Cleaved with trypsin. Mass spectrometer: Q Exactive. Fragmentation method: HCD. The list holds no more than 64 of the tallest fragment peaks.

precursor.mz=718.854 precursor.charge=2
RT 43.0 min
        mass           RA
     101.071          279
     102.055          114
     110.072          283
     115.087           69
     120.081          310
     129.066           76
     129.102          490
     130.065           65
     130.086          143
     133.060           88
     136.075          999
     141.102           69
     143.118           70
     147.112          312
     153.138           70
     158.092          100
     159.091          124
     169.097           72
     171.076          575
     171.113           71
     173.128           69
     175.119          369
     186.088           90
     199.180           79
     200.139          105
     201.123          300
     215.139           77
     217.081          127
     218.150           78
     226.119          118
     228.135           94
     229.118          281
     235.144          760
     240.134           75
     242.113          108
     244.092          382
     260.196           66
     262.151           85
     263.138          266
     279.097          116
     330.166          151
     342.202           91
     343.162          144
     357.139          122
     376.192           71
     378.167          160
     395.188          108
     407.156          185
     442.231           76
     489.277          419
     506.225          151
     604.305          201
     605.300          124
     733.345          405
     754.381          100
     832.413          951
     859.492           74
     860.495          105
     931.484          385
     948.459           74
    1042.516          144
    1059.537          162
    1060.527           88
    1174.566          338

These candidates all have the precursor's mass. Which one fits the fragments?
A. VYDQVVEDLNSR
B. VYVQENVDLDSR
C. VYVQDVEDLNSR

It is A, VYDQVVEDLNSR.

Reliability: 0.99
Fragment assignments: 101.071 Imm-Q | 102.055 Imm-E | 136.075 Imm-Y | 158.092 y1-NH3 | 175.119 y1 | 200.139 internal-QV-CO | 201.123 internal-VE-CO | 228.135 internal-QV | 229.118 internal-VE | 235.144 a2 | 244.092 internal-DQ | 262.151 y2 | 263.138 b2 | 279.097 internal-YD | 343.162 internal-DQV | 376.192 y3 | 378.167 b3 | 407.156 internal-YDQ | 442.231 internal-DQVV | 489.277 y4 | 506.225 b4 | 604.305 y5 | 733.345 y6 | 832.413 y7 | 931.484 y8 | 1042.516 y9-NH3 | 1059.537 y9 | 1174.566 y10